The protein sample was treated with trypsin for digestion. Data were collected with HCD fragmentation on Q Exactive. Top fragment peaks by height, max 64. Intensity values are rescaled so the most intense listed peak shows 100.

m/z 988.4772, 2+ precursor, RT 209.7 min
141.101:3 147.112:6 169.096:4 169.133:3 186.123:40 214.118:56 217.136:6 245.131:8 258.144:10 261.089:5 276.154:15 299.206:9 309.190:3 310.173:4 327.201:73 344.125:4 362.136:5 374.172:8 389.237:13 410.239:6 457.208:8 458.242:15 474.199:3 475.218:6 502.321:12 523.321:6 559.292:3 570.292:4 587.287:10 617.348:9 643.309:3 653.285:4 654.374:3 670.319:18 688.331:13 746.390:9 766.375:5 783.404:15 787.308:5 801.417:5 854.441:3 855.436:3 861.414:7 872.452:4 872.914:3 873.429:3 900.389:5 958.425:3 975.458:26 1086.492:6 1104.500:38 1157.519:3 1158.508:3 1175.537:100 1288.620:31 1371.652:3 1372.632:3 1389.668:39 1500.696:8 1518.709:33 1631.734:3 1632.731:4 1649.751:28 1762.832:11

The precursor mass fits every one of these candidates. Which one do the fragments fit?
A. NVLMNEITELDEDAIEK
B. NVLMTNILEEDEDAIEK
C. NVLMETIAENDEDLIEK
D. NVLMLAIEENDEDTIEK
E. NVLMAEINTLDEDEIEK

Candidate C.

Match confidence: confident, 99%
Labelled peaks: y1 (147.112), y2 (276.154), y3 (389.237), y4 (502.321), y5 (617.348), y6 (746.390), y7 (861.414), y8 (975.458), y9 (1104.500), y10 (1175.537), y11 (1288.620), y12 (1389.668), y13 (1518.709), y14 (1649.751), y15 (1762.832), b2 (214.118), b3 (327.201), b4 (458.242), b5 (587.287), b6 (688.331), b7 (801.417), b8 (872.452), y2-H2O (258.144), y8-NH3 (958.425), y9-H2O (1086.492), y10-H2O (1157.519), y10-NH3 (1158.508), y12-H2O (1371.652), y12-NH3 (1372.632), y13-H2O (1500.696), y14-H2O (1631.734), y14-NH3 (1632.731), y15-H2O 2+ (872.914), b3-H2O (309.190), b3-NH3 (310.173), b6-H2O (670.319), b7-H2O (783.404), b8-H2O (854.441), a2 (186.123), a3 (299.206), a5 (559.292), int LM-CO (217.136), int LM (245.131), int ME (261.089), int MET-H2O (344.125), int MET (362.136), int LME (374.172), int LMET (475.218)